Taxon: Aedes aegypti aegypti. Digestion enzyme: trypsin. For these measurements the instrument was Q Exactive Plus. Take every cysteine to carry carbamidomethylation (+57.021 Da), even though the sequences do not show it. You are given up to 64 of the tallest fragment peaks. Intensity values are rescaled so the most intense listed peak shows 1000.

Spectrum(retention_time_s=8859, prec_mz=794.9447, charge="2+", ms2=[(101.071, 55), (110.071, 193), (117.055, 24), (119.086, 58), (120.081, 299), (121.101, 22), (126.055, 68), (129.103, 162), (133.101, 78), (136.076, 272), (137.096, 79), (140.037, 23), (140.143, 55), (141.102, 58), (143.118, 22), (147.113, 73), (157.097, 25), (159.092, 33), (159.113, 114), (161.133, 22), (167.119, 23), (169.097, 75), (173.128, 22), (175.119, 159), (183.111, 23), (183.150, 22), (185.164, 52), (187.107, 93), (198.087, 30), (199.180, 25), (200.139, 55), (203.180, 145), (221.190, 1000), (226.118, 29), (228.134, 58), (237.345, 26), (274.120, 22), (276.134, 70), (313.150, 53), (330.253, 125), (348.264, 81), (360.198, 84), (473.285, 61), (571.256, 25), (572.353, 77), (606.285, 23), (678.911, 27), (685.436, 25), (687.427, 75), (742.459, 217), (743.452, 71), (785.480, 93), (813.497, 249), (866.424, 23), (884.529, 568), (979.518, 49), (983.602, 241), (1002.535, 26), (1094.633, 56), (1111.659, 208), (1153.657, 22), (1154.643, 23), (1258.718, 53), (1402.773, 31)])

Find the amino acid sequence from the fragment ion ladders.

The precursor at m/z 794.9447 with charge 2+ has a neutral mass of 1587.875 Da.

y ladder, read from the C-terminal end, beginning with water plus a proton (19.018):
y1 175.119: +156.101 = R
y3 360.198: +185.079 = a gap consistent with A + N, or G + Q
y4 473.285: +113.087 = L/I
y5 572.353: +99.068 = V
y6 685.436: +113.083 = L/I
y7 742.459: +57.023 = G
y8 813.497: +71.038 = A
y9 884.529: +71.032 = A
y10 983.602: +99.073 = V
y11 1111.659: +128.057 = Q
y12 1258.718: +147.059 = F
y14 1402.773: +144.055 = a gap consistent with G + S
Step from the final y ion to the whole peptide (MH+): 186.11 = a gap consistent with S + V

b ladder, read from the N-terminal end, beginning with a proton (1.007):
b2 187.107: +186.100 = a gap consistent with S + V
b? 606.285: +419.178 = an unread stretch

What the steps support is [186.100][144.055]FQVAAGLVL[185.079]R; they leave the rest open. Any L could be I.

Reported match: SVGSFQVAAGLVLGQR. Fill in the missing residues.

SV weighs 186.100, for the gap of 186.100.
GS weighs 144.053, for the gap of 144.055.
GQ weighs 185.080, for the gap of 185.079.
Peptide mass: 1587.873 Da (calculated).

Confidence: very high, 99%
Marked peaks:
y1 175.119
y3 360.198
y4 473.285
y5 572.353
y6 685.436
y7 742.459
y8 813.497
y9 884.529
y10 983.602
y11 1111.659
y12 1258.718
y14 1402.773
b2 187.107
b6 606.285
y11-NH3 1094.633
b2-H2O 169.097
b3-H2O 226.118
b4-H2O 313.150
a2 159.113
int(VG-CO) 129.103
int(VG) 157.097
int(QV-CO) 200.139
int(QV) 228.134
int(FQ) 276.134
imm(Q) 101.071
imm(F) 120.081